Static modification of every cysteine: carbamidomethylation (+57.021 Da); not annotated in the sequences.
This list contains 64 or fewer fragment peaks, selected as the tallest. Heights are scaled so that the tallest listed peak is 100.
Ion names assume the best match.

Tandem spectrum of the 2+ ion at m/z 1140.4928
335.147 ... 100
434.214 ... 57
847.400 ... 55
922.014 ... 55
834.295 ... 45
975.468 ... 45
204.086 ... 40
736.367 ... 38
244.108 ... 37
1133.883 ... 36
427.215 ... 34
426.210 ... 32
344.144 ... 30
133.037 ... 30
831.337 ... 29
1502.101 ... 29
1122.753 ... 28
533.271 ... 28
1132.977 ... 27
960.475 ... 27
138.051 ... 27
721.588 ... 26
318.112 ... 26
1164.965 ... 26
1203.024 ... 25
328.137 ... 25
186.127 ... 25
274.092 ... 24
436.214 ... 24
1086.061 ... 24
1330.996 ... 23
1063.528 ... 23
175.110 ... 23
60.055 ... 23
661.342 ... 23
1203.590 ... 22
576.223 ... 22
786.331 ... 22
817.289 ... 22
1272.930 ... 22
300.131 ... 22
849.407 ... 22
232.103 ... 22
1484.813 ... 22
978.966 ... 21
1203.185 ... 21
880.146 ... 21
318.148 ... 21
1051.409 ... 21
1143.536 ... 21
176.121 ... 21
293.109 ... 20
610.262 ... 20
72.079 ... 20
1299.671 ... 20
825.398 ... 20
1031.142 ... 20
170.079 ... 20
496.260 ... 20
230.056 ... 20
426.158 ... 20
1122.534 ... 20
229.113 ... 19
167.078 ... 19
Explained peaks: 72.079 -> immonium V | 244.108 -> b2 | 335.147 -> y2 | 426.210 -> b4-H2O | 434.214 -> y3 | 661.342 -> y5 | 834.295 -> b7 | 847.400 -> y7 | 975.468 -> y8 | 1203.590 -> y10
Match: WGTVCDDGWDIQDAQVVCR
Confidence: 0.90
Modified residues: only the fixed ones
Formula: C96H142N28O33S2
Calculated mass: 2278.9736 Da
Mass error: -1.1 ppm
Explained intensity: 25%
Cleavages seen: 8 of 18
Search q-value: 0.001
Measured neutral mass: 2278.971 Da
Residues the ladder does not order: W1-G2, T3-D7, G8-W9, D10-I11, D13-A14, Q15-V16, C18-R19

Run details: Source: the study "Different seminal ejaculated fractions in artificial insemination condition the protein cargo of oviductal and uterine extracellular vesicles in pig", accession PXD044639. Organism: Sus scrofa domesticus. Conditions of this sample: strain: Large White x Landrace crossbred sows; time: day 6 after onset of estrus or insemination; method: Agilent 6550 Q-TOF, reversed-phase C18, positive ESI, auto MS/MS. The protein sample was treated with trypsin for digestion. The technique used to fragment the peptides was CID.